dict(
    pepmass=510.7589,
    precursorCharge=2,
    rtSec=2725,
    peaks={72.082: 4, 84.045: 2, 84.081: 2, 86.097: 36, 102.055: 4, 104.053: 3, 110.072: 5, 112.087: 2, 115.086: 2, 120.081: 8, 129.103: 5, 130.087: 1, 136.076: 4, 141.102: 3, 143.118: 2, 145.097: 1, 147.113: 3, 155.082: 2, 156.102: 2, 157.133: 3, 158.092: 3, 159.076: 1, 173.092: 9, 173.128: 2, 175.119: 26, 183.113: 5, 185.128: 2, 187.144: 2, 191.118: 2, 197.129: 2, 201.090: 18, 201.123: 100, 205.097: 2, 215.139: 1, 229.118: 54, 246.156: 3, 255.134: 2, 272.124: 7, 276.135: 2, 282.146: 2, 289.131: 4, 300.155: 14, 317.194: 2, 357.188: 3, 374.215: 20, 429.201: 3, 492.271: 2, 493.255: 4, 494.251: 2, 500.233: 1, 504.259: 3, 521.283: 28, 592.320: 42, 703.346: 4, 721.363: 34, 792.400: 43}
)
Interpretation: DLAEAFGAAR - very high
Mods: none
Calculated monoisotopic mass: 1019.5036 Da
Share of listed intensity explained: 83%
Bonds covered: 8 of 9
Protein: Peptidase (FRAAL6598, Q0RBG5)
Residues: 177-186
Species: Frankia alni
Neutral mass: 1019.503 Da
Assigned peaks:
- 84.045: immonium E-H2O
- 86.097: immonium L/I
- 102.055: immonium E
- 112.087: immonium R-NH3
- 120.081: immonium F
- 157.133: int. LA-CO
- 158.092: y1-NH3
- 175.119: y1
- 185.128: int. LA
- 201.123: a2
- 205.097: int. FG
- 229.118: b2
- 246.156: y2
- 272.124: int. AEA
- 276.135: int. AFG
- 282.146: b3-H2O
- 300.155: b3
- 317.194: y3
- 357.188: y4-NH3
- 374.215: y4
- 429.201: b4
- 500.233: b5
- 504.259: y5-NH3
- 521.283: y5
- 592.320: y6
- 703.346: y7-H2O
- 721.363: y7
- 792.400: y8

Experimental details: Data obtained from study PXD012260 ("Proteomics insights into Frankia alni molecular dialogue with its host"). Sample source (organism): Frankia alni ACN14a. The sample: strain: ACN14a. The peptides come from proteins digested with trypsin. Source instrument: Q Exactive.